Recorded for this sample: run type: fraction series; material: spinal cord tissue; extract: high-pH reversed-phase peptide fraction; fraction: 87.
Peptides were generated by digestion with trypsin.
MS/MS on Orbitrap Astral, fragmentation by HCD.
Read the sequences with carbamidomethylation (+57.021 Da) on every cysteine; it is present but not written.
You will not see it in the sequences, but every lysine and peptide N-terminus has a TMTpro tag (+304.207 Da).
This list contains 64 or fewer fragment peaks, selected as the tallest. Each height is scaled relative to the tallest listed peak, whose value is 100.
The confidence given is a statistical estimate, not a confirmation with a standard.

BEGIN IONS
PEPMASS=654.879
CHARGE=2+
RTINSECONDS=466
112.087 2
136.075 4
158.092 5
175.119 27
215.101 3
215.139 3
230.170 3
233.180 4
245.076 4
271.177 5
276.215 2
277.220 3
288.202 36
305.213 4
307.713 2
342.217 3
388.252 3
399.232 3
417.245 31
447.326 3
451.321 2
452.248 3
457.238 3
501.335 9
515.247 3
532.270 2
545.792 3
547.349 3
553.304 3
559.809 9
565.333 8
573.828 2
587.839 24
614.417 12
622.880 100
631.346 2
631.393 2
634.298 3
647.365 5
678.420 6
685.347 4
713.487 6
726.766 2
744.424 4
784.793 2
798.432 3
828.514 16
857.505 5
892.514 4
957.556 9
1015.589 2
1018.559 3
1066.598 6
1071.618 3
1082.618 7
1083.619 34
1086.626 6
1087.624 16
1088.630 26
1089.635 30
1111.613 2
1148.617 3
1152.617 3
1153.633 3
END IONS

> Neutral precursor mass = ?
Subtract 1.00728 from the m/z and multiply the result by 2: 1307.743 Da.

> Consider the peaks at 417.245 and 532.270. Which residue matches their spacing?
gap=115.025; residue=aspartate (D); residue mass=115.027

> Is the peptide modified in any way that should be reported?
Yes, list oxidation on M1.

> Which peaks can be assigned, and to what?
175.119 = y(1)+ | 288.202 = y(2)+ | 417.245 = y(3)+ | 532.270 = y(4)+ | 631.346 = y(5)+ | 744.424 = y(6)+ | 857.505 = y(7)+ | 452.248 = b(1)+ | 565.333 = b(2)+ | 678.420 = b(3)+ | 892.514 = b(5)+ | 158.092 = y(1)-NH3+ | 271.177 = y(2)-NH3+ | 399.232 = y(3)-H2O+ | 515.247 = y(4)-NH3+ | 501.335 = b(2)-CH4SO+ | 614.417 = b(3)-CH4SO+ | 713.487 = b(4)-CH4SO+ | 828.514 = b(5)-CH4SO+ | 957.556 = b(6)-CH4SO+ | 622.880 = precursor-CH4SO++ | 112.087 = imm. R-NH3 | 305.213 = intact tag

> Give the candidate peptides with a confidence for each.
M[+15.9949]LLVDELR
ID confidence: 0.99
Competing matches: none in contention